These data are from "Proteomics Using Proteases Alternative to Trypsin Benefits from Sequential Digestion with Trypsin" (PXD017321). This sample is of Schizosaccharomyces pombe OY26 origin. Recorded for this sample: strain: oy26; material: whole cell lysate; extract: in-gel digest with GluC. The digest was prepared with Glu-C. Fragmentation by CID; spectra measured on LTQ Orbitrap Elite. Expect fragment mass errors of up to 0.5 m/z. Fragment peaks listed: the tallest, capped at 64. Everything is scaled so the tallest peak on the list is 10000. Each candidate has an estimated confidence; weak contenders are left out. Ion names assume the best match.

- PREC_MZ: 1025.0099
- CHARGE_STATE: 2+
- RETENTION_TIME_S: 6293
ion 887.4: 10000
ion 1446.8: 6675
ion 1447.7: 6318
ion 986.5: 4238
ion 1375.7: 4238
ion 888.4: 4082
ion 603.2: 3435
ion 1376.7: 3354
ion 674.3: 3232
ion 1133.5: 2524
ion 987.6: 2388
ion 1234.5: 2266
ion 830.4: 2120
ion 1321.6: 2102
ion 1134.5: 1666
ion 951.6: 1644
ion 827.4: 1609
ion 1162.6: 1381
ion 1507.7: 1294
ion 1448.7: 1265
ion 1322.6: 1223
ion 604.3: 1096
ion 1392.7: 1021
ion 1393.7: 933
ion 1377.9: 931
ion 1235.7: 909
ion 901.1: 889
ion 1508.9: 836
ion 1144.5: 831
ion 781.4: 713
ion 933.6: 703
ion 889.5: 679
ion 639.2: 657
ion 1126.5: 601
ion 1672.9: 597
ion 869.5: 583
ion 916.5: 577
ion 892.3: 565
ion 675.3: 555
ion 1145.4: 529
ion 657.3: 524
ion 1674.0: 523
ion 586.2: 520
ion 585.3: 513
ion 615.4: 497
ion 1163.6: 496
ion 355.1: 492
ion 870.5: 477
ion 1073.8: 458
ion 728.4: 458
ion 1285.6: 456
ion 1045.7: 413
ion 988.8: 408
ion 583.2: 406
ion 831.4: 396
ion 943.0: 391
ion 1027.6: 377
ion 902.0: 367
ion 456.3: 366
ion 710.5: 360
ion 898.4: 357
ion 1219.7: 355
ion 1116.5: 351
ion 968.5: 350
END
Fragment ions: y5+ (603.2); y6+ (674.3); y7+ (830.4); y8+ (887.4); y9+ (986.5); y10+ (1133.5); y11+ (1234.5); y12+ (1321.6); y13+ (1392.7); y14+ (1507.7); b7+ (728.4); b9+ (916.5); b11+ (1162.6); b12+ (1219.7); b13+ (1375.7); b14+ (1446.8); b16+ (1672.9); b17++ (901.1); b18++ (951.6); y5-H2O+ (585.3); y5-NH3+ (586.2); y8-H2O+ (869.5); y10-NH3+ (1116.5); b6-H2O+ (639.2); b7-H2O+ (710.5); b9-H2O+ (898.4); b11-H2O+ (1144.5); y5+ 13C (604.3); y6+ 13C (675.3); y7+ 13C (831.4); y8+ 13C (888.4); y9+ 13C (987.6); y10+ 13C (1134.5); b11-H2O+ 13C (1145.4); b11+ 13C (1163.6); y12+ 13C (1322.6); b13+ 13C (1376.7); y13+ 13C (1393.7); b14+ 13C (1447.7); y14+ 13C (1508.9); b16+ 13C (1674.0)
Candidate sequences:
1. LDSLLDASTFVGRAPEQTE | 99%
Mods: none
Theoretical neutral mass: 2048.0062 Da
Precursor error: -0.5 ppm
Share of listed intensity explained: 85%
From protein: Adenylosuccinate lyase (ade8, O60105)
Residues the ladder does not order: L1-L5, P15-E16